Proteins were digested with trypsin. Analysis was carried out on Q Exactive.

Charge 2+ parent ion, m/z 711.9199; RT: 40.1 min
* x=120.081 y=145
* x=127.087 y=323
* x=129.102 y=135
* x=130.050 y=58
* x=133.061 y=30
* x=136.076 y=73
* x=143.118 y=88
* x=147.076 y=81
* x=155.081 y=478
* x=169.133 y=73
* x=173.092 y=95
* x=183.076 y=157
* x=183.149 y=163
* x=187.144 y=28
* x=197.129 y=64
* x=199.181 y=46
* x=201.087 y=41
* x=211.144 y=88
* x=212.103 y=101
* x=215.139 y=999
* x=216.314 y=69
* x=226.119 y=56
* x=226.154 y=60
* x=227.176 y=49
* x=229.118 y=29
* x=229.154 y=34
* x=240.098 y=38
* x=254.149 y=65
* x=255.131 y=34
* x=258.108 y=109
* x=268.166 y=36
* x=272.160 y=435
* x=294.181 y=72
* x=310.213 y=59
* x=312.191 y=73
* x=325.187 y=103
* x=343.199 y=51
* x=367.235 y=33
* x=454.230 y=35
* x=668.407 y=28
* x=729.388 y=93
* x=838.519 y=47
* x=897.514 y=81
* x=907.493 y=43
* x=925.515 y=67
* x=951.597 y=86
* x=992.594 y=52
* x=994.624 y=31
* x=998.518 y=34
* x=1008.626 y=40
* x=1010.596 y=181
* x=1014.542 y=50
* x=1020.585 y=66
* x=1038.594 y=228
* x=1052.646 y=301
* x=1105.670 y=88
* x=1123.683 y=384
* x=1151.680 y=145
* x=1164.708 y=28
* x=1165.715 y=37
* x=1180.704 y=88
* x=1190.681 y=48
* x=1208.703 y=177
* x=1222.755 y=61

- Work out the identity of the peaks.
    215.139 y2
  272.160 y3
  951.597 y9
  1052.646 y10
  1222.755 y12
  201.087 b2
  258.108 b3
  729.388 b7
  925.515 b9
  1038.594 b10
  1151.680 b11
  1208.703 b12
  197.129 y2-H2O
  254.149 y3-H2O
  367.235 y4-H2O
  183.076 b2-H2O
  240.098 b3-H2O
  454.230 b5-H2O
  907.493 b9-H2O
  1020.585 b10-H2O
  1190.681 b12-H2O
  173.092 a2
  897.514 a9
  1010.596 a10
  1123.683 a11
  1180.704 a12
  127.087 internal GP-CO
  155.081 internal GP
  199.181 internal LI-CO
  227.176 internal LI
  268.166 internal IGP
  310.213 internal PVL
  343.199 internal AGIT

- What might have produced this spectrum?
  EAGITTRPVLIGPV, probability 99%

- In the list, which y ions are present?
  y2, y3, y9, y10 and y12.

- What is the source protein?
  5-methyltetrahydropteroyltriglutamate--homocysteine S-methyltransferase (AA0117_g12034, A0A177D4N8, Alternaria alternata), residues 151 to 164.

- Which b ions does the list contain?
  b2, b3, b7, b9, b10, b11 and b12.

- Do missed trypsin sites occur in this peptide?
  Zero.